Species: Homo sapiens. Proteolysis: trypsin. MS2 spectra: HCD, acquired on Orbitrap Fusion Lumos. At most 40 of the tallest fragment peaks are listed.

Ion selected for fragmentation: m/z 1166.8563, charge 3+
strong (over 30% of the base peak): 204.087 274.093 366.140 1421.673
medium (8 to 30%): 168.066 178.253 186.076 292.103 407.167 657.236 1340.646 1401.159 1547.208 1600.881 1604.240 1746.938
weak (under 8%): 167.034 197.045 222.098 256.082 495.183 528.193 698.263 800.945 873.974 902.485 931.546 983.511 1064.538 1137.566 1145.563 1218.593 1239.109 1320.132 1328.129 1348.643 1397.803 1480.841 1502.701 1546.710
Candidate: no peptide assigned